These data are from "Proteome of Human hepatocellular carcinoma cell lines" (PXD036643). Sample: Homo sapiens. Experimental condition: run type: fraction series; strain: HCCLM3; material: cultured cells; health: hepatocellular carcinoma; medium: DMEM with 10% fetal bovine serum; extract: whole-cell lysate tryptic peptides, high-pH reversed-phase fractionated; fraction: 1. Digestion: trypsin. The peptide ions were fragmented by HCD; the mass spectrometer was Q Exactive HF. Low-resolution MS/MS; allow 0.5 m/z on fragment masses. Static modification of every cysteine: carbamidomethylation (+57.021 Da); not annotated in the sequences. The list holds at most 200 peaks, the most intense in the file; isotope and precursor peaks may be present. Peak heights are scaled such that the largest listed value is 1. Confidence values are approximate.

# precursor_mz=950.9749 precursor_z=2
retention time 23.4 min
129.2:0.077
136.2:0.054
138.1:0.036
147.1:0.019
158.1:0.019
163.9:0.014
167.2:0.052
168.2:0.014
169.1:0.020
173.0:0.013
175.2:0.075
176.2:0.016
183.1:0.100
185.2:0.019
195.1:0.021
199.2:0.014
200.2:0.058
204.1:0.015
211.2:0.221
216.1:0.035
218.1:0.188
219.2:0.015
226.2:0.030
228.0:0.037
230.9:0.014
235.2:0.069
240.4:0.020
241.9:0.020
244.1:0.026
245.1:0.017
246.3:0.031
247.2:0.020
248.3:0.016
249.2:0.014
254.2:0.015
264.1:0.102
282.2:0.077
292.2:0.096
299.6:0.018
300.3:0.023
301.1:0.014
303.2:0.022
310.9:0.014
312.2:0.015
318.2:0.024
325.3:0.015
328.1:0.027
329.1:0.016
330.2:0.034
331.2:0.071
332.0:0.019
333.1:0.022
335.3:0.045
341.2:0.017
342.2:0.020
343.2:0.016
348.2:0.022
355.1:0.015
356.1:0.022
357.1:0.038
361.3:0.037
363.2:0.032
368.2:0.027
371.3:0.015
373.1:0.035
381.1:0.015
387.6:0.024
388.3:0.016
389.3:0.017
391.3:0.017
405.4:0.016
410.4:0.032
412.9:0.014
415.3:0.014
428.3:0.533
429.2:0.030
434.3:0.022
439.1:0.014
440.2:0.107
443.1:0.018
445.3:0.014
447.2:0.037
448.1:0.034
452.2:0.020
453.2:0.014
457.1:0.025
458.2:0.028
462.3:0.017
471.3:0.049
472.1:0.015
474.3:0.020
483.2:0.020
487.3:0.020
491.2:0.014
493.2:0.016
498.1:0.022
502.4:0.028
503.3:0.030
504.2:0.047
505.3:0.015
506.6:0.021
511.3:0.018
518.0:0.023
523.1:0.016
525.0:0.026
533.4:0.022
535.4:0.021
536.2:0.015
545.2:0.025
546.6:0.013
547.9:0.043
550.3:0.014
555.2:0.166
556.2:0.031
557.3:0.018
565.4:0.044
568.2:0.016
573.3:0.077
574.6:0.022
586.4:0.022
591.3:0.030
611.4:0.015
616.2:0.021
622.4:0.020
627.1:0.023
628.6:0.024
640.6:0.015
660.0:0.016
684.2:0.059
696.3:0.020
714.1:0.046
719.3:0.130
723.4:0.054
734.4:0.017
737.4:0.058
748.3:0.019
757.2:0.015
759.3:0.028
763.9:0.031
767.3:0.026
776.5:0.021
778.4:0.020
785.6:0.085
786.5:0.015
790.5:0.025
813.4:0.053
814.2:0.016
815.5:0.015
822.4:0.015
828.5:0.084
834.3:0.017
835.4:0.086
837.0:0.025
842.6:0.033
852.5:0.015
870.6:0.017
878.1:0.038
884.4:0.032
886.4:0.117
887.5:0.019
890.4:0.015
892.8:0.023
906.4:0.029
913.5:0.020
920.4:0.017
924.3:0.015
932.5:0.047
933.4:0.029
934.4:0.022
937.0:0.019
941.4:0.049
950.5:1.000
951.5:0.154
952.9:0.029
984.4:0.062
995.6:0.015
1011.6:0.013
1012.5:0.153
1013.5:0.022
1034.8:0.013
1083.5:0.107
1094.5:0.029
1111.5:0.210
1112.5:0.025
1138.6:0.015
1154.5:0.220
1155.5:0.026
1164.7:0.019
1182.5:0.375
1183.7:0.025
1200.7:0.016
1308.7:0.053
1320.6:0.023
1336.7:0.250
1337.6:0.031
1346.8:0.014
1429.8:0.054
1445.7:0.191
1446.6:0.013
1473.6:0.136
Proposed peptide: ARPDDEEGAAVAPGHPLAK
P(correct): 0.99
Also possible: none
Mods: none | Formula: C81H129N25O28 | Cleavages seen: 15 of 18 | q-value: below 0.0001 | Species: Homo sapiens | Neutral mass: 1899.935 Da | Order taken from the database: A1-P3, G8-A9
Fragment matches: 428.3 -> y4, 1182.5 -> b12, 1336.7 -> b14, 211.2 -> b2-17, 1154.5 -> a12, 1111.5 -> b11, 1445.7 -> a15, 218.1 -> y2, 555.2 -> b5, 1012.5 -> b10, 1473.6 -> b15, 719.3 -> y7, 440.2 -> b4, 1083.5 -> a11, 828.5 -> y17-18^2, 331.2 -> y3, 984.4 -> a10, 684.2 -> b6, 737.4 -> b15^2, 813.4 -> b7, 471.3 -> b9^2, 941.4 -> b9, 565.4 -> y5, 1337.6 -> b14 M+1, 556.2 -> b5 M+1, 429.2 -> y4 M+1, 1094.5 -> b11-17, 1183.7 -> b12 M+1, 790.5 -> y8, 1112.5 -> b11 M+1, 622.4 -> y6, 147.1 -> y1, 814.2 -> b7 M+1, 1200.7 -> y13-17, 924.3 -> b9-17, 325.3 -> b3